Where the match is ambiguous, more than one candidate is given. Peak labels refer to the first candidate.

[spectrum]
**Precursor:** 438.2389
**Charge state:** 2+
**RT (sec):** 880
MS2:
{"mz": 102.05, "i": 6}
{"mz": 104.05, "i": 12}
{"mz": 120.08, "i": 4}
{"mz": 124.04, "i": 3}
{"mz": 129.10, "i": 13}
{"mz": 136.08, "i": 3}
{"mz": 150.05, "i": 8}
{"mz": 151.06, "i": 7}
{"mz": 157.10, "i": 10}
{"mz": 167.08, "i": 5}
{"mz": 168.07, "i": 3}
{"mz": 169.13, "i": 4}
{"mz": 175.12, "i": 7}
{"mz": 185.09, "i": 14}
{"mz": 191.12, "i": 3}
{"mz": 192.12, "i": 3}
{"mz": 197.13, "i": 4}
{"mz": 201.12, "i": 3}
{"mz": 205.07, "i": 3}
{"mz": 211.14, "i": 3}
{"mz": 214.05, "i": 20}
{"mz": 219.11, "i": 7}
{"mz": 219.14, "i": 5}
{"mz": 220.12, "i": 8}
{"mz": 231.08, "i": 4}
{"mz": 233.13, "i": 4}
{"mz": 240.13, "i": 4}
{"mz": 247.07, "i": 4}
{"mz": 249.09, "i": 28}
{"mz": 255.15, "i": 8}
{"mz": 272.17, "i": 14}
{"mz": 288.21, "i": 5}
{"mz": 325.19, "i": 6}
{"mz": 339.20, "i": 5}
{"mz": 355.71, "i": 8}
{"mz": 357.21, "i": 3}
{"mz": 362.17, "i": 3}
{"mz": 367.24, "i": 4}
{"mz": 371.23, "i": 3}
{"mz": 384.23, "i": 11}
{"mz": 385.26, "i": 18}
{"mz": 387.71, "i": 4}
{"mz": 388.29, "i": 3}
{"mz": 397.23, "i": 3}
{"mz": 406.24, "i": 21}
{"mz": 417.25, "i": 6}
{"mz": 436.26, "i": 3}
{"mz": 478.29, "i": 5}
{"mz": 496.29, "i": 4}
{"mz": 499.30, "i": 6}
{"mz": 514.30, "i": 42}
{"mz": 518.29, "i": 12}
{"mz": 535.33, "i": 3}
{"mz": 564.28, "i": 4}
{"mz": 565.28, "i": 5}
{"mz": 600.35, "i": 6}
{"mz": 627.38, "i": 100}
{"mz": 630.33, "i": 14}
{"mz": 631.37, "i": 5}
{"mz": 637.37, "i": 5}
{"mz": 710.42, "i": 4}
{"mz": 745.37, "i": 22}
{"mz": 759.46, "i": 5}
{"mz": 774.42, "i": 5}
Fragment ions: imm(E) 102.05, imm(M) 104.05, y1 175.12, b2-CH4SO 185.09, internal IP 211.14, b2 249.09, y2-NH3 255.15, y2 272.17, y6-CH4SO++ 355.71, b3 362.17, y3 385.26, y6++ 387.71, parent-CH4SO++ 406.24, y4-H2O 496.29, y4 514.30, y5 627.38, y6-CH4SO 710.42, y6 774.42
Proposed peptides:
- TM[+15.9949]IEIPR (0.99)
Chemical formula: C37H66N10O12S; Theoretical neutral mass: 874.4582 Da; Intensity explained: 52%; Measured neutral mass: 874.463 Da

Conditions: Peptides were generated by digestion with trypsin. These are HCD spectra acquired on Orbitrap Exploris 480.